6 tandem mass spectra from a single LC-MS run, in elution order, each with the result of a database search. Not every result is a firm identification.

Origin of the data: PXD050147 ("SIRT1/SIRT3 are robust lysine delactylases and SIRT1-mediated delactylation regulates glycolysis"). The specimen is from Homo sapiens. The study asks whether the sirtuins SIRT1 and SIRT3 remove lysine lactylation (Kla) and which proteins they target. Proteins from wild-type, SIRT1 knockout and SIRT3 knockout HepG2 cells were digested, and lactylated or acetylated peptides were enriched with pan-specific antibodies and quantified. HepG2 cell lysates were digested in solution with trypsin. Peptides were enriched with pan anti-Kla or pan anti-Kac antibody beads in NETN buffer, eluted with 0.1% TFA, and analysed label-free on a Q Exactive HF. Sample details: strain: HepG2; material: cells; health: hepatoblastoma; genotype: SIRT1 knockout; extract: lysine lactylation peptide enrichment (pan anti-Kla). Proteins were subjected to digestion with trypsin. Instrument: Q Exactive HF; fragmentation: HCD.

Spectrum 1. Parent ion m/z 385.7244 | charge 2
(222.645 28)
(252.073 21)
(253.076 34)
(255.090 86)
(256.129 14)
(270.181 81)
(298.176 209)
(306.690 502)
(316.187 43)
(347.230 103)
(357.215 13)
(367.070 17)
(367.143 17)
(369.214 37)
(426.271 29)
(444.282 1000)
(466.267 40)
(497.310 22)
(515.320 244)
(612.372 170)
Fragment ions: 347.230 y2 +K[Lactyl]K, 444.282 y3 +P, 515.320 y4 +A, 612.372 y5 +P, 306.690 y5^2+, 256.129 b3 +SAP, 426.271 y3-H2O, 497.310 y4-H2O, 298.176 y5-NH3^2+, 369.214 int APK[Lactyl], 466.267 int PAPK[Lactyl]
Candidates: {"SAPAPK[Lactyl]K": 0.65, "SAPAPKK[Lactyl]": 0.10}
Positional isomers that this scan does not fully resolve.

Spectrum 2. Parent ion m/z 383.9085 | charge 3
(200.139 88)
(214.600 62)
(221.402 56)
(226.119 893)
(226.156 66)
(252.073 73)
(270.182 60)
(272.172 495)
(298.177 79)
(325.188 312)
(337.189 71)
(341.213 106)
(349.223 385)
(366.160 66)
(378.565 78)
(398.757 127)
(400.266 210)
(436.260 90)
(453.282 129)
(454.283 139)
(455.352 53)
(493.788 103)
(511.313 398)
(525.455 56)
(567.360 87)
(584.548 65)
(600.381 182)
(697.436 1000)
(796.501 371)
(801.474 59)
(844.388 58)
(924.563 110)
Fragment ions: 272.172 y2 +PR, 400.266 y3 +K, 600.381 y4 +K[Lactyl], 697.436 y5 +P, 349.223 y5^2+, 796.501 y6 +V, 398.757 y6^2+, 924.563 y7 +Q, 511.313 y8^2+ +P, 341.213 y8^3+, 226.156 b2 +KP, 453.282 b4 +QV, 337.189 b3-NH3, 436.260 b4-NH3, 226.119 int PQ, 270.182 int PK[Lactyl]-CO, 298.177 int PK[Lactyl], 325.188 int PQV
Candidates: {"KPQVPK[Lactyl]KPR": 0.85}
Mods: lactylation on K6
Formula: C52H92N16O13
Share of listed intensity explained: 83%
From protein: WD repeat-containing protein 46 (WDR46, O15213)
Species: Homo sapiens

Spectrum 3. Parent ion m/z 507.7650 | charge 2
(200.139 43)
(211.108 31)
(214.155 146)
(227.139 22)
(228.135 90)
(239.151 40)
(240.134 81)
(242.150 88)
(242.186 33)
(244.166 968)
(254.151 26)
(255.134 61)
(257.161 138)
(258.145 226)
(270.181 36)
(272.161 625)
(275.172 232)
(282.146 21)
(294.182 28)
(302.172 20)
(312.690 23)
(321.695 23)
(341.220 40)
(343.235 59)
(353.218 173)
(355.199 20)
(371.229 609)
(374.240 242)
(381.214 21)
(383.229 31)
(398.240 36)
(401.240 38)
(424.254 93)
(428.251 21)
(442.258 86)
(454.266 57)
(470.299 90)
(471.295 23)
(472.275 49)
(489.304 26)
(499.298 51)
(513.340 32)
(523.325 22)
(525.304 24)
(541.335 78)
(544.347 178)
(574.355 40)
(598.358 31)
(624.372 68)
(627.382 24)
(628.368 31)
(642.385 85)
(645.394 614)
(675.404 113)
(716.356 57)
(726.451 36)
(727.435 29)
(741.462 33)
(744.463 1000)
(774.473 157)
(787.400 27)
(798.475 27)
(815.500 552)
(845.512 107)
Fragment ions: nothing assigned
Candidates: not identified

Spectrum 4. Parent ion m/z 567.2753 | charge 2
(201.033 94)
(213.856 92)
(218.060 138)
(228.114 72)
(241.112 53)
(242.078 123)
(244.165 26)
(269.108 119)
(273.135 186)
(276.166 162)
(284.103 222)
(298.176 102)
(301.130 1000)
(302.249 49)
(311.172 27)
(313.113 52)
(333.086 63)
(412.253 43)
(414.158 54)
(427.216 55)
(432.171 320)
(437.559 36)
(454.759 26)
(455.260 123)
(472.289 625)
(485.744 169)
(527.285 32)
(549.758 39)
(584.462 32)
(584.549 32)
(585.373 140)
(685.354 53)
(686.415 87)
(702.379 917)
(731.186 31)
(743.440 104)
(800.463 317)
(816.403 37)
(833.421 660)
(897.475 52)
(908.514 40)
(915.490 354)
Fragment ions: 276.166 y2 +TR, 702.379 y5 +PK[Lactyl]E, 833.421 y6 +M, 485.744 y7^2+ +H, 301.130 b2 +YH, 432.171 b3 +M, 685.354 y5-NH3, 414.158 b3-H2O, 273.135 a2, 241.112 int HM-CO, 269.108 int HM, 298.176 int PK[Lactyl], 427.216 int PK[Lactyl]E
Candidates: {"YHMPK[Lactyl]ETR": 0.85}
Mods: lactylation on K5
Formula: C49H76N14O15S
Share of listed intensity explained: 55%
From protein: Pre-mRNA-splicing factor ATP-dependent RNA helicase DHX16 (DHX16, O60231)
Species: Homo sapiens

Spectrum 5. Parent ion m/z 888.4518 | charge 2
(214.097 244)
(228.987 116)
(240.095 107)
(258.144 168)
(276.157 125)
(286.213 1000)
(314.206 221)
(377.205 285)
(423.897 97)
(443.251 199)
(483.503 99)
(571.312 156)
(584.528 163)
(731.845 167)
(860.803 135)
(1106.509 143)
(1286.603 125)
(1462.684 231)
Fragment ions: 276.157 y2 +EK, 377.205 y3 +T, 1106.509 y9, 1462.684 y12 +EQV, 731.845 y12^2+, 314.206 b2 +K[Lactyl]I, 443.251 b3 +E, 571.312 b4 +Q, 1286.603 b10, 258.144 y2-H2O, 286.213 a2
Candidates: {"K[Lactyl]IEQVDKEDEITEK": 0.75}

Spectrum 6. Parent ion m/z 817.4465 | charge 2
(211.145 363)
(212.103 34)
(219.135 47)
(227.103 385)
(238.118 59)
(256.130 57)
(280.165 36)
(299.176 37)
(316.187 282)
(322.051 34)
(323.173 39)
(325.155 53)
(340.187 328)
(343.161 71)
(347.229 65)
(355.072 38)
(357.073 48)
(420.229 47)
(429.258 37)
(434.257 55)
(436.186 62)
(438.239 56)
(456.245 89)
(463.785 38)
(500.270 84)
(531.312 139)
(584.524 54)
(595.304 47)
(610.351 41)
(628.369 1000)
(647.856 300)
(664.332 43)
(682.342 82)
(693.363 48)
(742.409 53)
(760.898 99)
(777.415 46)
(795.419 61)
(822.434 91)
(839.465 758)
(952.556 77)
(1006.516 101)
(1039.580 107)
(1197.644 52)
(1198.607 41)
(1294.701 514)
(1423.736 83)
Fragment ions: 347.229 y2 +K[Lactyl]K, 434.257 y3 +S, 531.312 y4 +P, 628.369 y5 +P, 742.409 y6 +N, 839.465 y7 +P, 420.229 y7^2+, 952.556 y8 +L, 1039.580 y9 +S, 1197.644 y11 +SA, 1294.701 y12 +P, 647.856 y12^2+, 1423.736 y13 +E, 760.898 y14^2+ +P, 211.145 b2 +LP, 340.187 b3 +E, 595.304 b6 +PSA, 682.342 b7 +S, 795.419 b8 +L, 1006.516 b10 +PN, 610.351 y5-H2O, 822.434 y7-NH3, 664.332 b7-H2O, 777.415 b8-H2O, 212.103 int PN, 227.103 int PE, 238.118 int PSA-H2O, 256.130 int PSA, 343.161 int PSAS, 456.245 int PSASL
Candidates: {"LPEPSASLPNPPSK[Lactyl]K": 0.85}
Mods: lactylation on K14
Formula: C73H120N18O24
Share of listed intensity explained: 84%
From protein: Ribonuclease H2 subunit B (RNASEH2B, Q5TBB1)
Species: Homo sapiens